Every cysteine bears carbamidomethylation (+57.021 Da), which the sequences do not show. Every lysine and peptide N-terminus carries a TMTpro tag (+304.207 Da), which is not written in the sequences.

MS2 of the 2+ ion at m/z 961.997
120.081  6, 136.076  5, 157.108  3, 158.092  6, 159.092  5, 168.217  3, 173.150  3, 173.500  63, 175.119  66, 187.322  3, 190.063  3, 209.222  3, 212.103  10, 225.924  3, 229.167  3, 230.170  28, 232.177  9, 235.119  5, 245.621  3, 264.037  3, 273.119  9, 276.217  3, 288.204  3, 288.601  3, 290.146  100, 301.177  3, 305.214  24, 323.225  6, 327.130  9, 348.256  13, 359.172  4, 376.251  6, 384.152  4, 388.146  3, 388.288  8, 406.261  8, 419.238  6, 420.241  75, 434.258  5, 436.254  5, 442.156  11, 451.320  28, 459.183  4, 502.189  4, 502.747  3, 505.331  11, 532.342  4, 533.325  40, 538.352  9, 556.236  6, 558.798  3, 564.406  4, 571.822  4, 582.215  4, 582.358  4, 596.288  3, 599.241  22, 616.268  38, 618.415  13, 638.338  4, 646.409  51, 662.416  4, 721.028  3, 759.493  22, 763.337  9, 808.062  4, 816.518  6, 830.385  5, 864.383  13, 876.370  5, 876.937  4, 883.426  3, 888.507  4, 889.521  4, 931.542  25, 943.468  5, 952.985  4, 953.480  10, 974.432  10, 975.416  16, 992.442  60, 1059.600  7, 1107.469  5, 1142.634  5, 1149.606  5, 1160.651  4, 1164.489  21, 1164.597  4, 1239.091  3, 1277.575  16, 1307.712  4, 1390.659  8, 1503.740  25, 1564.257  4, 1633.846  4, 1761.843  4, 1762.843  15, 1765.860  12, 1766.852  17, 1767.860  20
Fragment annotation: 175.119 (y1+), 290.146 (y2+), 616.268 (y5+), 763.337 (y6+), 864.383 (y7+), 992.442 (y8+), 1107.469 (y9+), 1164.489 (y10+), 1277.575 (y11+), 1390.659 (y12+), 1503.740 (y13+), 420.241 (b1+), 533.325 (b2+), 646.409 (b3+), 759.493 (b4+), 816.518 (b5+), 931.542 (b6+), 1059.600 (b7+), 1160.651 (b8+), 1307.712 (b9+), 1633.846 (b12+), 157.108 (y1-H2O+), 158.092 (y1-NH3+), 273.119 (y2-NH3+), 388.146 (y3-NH3+), 502.189 (y4-NH3+), 599.241 (y5-NH3+), 974.432 (y8-H2O+), 975.416 (y8-NH3+), 1142.634 (b8-H2O+), 505.331 (a2+), 618.415 (a3+), 952.985 (precursor-H2O++), 953.480 (precursor-NH3++), 212.103 (PN internal), 327.130 (PND internal), 359.172 (FPN internal), 442.156 (PNDD internal), 120.081 (F immonium), 305.214 (tag ion)
Proposed peptide: DLLLGDQTFPNDDR (confident)
Modified residues: only the fixed ones
Elemental formula: C77[13C]7H132N20[15N]2O29
Calculated mass: 1921.9706 Da
Share of listed intensity explained: 65%
Backbone bonds with an ion: 11 of 13
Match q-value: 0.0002
Neutral mass: 1921.979 Da
Order not fixed by the main ion series: P10-D12

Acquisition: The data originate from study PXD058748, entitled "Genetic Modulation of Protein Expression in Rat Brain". Sample species: Rattus norvegicus. Experimental condition: material: whole brain. Protein cleavage by trypsin. Instrument = Orbitrap Fusion; fragmentation = HCD.